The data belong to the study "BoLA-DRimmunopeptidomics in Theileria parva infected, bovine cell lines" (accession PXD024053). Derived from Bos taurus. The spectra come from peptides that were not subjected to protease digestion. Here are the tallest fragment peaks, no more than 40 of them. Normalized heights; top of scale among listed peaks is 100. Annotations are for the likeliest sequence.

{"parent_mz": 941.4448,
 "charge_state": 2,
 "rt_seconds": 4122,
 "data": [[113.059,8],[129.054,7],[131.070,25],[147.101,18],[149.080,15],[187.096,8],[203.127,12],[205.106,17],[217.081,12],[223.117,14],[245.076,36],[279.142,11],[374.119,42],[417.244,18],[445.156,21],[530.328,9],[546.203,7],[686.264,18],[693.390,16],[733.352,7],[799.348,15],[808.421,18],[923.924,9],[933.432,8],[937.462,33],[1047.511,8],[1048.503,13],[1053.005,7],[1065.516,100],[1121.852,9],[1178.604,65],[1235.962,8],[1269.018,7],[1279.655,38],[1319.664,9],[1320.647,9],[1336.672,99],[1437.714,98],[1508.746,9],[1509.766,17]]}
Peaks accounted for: 1065.516 = y8 | 1336.672 = y11 | 1437.714 = y12 | 1178.604 = y9 | 374.119 = b3 | 1279.655 = y10 | 245.076 = b2 | 937.462 = y7 | 445.156 = b4 | 808.421 = y6 | 686.264 = b7-H2O | 417.244 = y3 | 693.390 = y5 | 799.348 = b8-H2O | 1048.503 = y8-NH3 | 217.081 = a2 | 530.328 = y4 | 1508.746 = y13 | 1047.511 = y8-H2O | 546.203 = b5
First choice: DEEATGTIQEDYLREL
Estimated confidence: near certain
Modified residues: none
Molecular formula: C79H124N20O33
Precursor error: +5.9 ppm
Matched intensity: 75%
Bond coverage: 12 of 15
Residues whose order the peaks leave open: D1-E2, R14-L16